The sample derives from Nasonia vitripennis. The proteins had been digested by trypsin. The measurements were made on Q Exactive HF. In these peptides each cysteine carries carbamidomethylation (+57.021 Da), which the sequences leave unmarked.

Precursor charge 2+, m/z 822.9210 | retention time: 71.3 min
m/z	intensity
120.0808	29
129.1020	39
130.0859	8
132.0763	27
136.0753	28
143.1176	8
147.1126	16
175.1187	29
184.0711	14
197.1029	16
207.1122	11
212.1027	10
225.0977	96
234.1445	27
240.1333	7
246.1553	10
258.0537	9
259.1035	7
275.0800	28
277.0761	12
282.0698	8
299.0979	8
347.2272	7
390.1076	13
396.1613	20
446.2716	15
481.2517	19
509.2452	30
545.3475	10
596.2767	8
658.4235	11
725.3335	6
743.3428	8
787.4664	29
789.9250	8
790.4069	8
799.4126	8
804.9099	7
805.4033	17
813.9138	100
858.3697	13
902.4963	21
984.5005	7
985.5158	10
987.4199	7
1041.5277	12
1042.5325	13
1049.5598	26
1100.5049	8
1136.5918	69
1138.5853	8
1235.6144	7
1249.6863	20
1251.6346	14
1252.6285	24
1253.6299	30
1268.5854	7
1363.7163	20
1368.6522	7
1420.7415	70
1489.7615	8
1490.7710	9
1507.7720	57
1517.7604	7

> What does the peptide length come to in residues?
A total of 15 residues.

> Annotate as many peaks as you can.
120.08 imm F | 175.12 y1 | 197.10 a2 | 225.10 b2 | 246.16 y2 | 259.10 internal SGN | 396.16 b4 | 446.27 y4 | 481.25 a5 | 509.25 b5 | 596.28 b6 | 658.42 y6 | 725.33 b7-H2O | 743.34 b7 | 787.47 y7 | 813.91 precursor-H2O²⁺ | 858.37 b8 | 902.50 y8 | 987.42 b9 | 1049.56 y9 | 1100.50 b10 | 1136.59 y10 | 1249.69 y11 | 1268.59 b12-H2O | 1363.72 y12 | 1420.74 y13 | 1489.76 y14-H2O | 1490.77 y14-H2O 13C | 1507.77 y14

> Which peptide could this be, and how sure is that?
1) HSGNLSFDEIVSIAR [almost certain, 99%]

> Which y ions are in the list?
y1, y2, y4, y6, y7, y8, y9, y10, y11, y12, y13 and y14.

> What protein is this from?
Large ribosomal subunit protein uL11 (100117287, A0A7M7GFI7), residues 100 to 114.

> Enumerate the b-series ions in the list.
b2, b4, b5, b6, b7, b8, b9 and b10.